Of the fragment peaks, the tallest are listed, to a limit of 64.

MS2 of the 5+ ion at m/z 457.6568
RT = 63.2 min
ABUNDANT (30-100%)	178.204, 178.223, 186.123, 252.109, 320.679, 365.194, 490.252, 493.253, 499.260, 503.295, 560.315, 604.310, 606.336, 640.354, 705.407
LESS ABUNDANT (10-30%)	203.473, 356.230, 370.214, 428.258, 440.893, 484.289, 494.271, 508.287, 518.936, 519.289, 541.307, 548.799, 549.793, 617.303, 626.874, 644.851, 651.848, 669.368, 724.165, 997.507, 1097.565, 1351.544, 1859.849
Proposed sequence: NHIQLVK[GG]LQVEEVHQLSR 99%
Monoisotopic mass: 2283.2448 Da; Error: +1.2 ppm; Intensity explained: 57%; Bond coverage: 11 of 17; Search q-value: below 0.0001; Species: Homo sapiens; Order not shown by the fragments: N1-H2, L8-Q9, Q15-R18
Ion assignments:
y10-NH3++ 604.310
b4 493.253
y4 503.295
y5 640.354
b3 365.194
y5++ 320.679
b2 252.109
y8-H2O++ 490.252
y8++ 499.260
b5 606.336
y13+++ 560.315
b6 705.407
y8 997.507
y6++ 370.214
y11++ 669.368
y9++ 548.799
internal-K[GG]L 356.230
internal-K[GG]LQ 484.289

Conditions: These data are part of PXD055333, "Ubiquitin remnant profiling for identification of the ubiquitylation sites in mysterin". Organism(s): Homo sapiens. Sample conditions: strain: HEK293T; material: cells; extract: K-ε-GG ubiquitin remnant peptide enrichment. Digestion of the proteins employed trypsin. Mass spectrometer: Orbitrap Fusion Lumos. Fragmentation method: HCD.